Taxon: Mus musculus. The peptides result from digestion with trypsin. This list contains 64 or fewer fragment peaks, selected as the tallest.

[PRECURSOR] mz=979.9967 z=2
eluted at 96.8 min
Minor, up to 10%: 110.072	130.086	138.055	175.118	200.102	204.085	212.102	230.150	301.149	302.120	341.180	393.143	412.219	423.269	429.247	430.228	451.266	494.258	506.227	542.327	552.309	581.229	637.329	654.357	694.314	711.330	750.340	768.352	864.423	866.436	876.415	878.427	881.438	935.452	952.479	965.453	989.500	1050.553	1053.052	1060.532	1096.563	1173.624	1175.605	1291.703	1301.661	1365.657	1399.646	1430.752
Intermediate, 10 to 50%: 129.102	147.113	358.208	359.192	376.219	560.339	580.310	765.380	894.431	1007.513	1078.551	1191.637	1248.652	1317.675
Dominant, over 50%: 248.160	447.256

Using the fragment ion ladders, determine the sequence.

Precursor (2+) at m/z 979.9967: neutral mass 1957.979 Da.

y series, read from the C-terminus, beginning at water plus a proton (19.018):
y1 147.113: +128.095 = K
y2 248.160: +101.047 = T
y3 376.219: +128.059 = Q
y4 447.256: +71.037 = A
y5 560.339: +113.083 = L/I
y6 711.330: +150.991 = C(+47.98)
y7 768.352: +57.022 = G
y8 881.438: +113.086 = L/I
y9 952.479: +71.041 = A
From: last y ion; to: whole peptide (MH+); difference: 1006.51 = a gap (residues unknown)

b ladder, starting at 1.007 for a proton, read from the N-terminus:
b? 451.266: +450.259 = a gap (residues unknown)
b? 580.310: +129.044 = E
b? 637.329: +57.019 = G
b? 894.431: +257.102 = a gap consistent with A + W, or C(+57.02) + P, or E + Q
b? 1007.513: +113.082 = L/I
b? 1078.551: +71.038 = A
b? 1191.637: +113.086 = L/I
b? 1248.652: +57.015 = G
b? 1399.646: +150.994 = C(+47.98)

Partial sequence: <gap 450.259>EG<gap 257.102>LALGC(triox)LAQTK. I and L are not distinguished.

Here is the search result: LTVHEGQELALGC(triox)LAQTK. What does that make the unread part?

- LTVH: calculated 450.259, observed 450.259
- QE: calculated 257.101, observed 257.102
The whole peptide comes to 1957.978 Da, against 1957.979 measured.

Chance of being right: 90%
Peak labels: 147.113 = y1 +K, 248.160 = y2 +T, 376.219 = y3 +Q, 447.256 = y4 +A, 560.339 = y5 +L, 711.330 = y6 +C(triox), 768.352 = y7 +G, 881.438 = y8 +L, 952.479 = y9 +A, 451.266 = b4, 580.310 = b5 +E, 637.329 = b6 +G, 894.431 = b8 +QE, 1007.513 = b9 +L, 1078.551 = b10 +A, 1191.637 = b11 +L, 1248.652 = b12 +G, 1399.646 = b13 +C(triox), 129.102 = y1-H2O, 130.086 = y1-NH3, 230.150 = y2-H2O, 358.208 = y3-H2O, 359.192 = y3-NH3, 429.247 = y4-H2O, 430.228 = y4-NH3, 542.327 = y5-H2O, 750.340 = y7-H2O, 935.452 = y9-NH3, 876.415 = b8-H2O, 989.500 = b9-H2O, 1060.532 = b10-H2O, 1173.624 = b11-H2O, 423.269 = a4, 552.309 = a5, 866.436 = a8, 1050.553 = a10, 200.102 = int(AQ), 301.149 = int(AQT), 393.143 = int(ALGC(triox)), 110.072 = immonium H